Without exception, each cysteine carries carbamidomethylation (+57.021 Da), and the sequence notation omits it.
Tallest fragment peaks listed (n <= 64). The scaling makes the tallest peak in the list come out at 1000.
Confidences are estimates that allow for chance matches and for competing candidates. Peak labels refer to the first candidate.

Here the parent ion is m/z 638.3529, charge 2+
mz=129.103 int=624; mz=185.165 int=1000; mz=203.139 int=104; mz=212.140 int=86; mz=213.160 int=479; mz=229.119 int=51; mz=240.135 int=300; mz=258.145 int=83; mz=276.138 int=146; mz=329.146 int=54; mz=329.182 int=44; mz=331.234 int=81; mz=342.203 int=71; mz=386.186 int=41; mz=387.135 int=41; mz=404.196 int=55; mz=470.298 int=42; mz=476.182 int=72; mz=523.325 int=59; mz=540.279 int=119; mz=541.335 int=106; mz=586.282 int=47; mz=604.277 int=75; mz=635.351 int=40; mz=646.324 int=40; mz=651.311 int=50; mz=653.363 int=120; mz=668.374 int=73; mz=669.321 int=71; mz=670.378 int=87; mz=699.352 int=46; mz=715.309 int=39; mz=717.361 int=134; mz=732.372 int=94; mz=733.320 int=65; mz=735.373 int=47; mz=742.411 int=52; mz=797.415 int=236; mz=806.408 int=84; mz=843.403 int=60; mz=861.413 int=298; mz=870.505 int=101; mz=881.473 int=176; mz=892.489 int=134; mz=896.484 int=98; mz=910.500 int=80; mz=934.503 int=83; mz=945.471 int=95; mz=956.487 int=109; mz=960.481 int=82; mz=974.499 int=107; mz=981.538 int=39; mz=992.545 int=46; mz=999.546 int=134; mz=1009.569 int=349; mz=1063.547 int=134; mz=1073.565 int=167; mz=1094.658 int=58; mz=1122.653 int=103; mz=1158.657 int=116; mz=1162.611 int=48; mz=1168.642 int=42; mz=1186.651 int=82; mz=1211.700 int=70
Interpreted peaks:
203.14,y2
331.23,y3
735.37,y6
806.41,y7
934.50,y8
1063.55,y9
1162.61,y10
213.16,b2
342.20,b3
470.30,b4
541.34,b5
670.38,b6
945.47,b8
1073.57,b9
1186.65,b10
717.36,y6-H2O
742.41,y7-CH4SO
870.51,y8-CH4SO
999.55,y9-CH4SO
523.33,b5-H2O
881.47,b8-CH4SO
1009.57,b9-CH4SO
1122.65,b10-CH4SO
1168.64,b10-H2O
185.17,a2
1158.66,a10
329.15,internal AEQ
329.18,internal EKA
404.20,internal QM[Oxidation]K
476.18,internal AEQM[Oxidation]
Candidate: LVEKAEQM[Oxidation]KIA [99%]
Calculated mass: 1274.6904 Da; Precursor mass error: +0.6 ppm; Bond coverage: 9 of 10; Taxon: Caenorhabditis elegans; Peptide ends: one end was not made by the enzyme; Order not shown by the fragments: Q7-M8

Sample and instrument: Material from Caenorhabditis elegans was analysed. Sample conditions: strain: syp-4::ha(ie29); gfp::cosa-1(meIs8); genotype: HA-tagged SYP-4, GFP-tagged COSA-1; material: meiotic nuclei from germline; time: young adult (48 hours after L1); medium: peptone-enriched nematode growth medium with E. coli OP50; treatment: bait: anti-HA antibody (SYP-4::HA); extract: anti-HA immunoprecipitation, in-gel digestion. Protease used: chymotrypsin.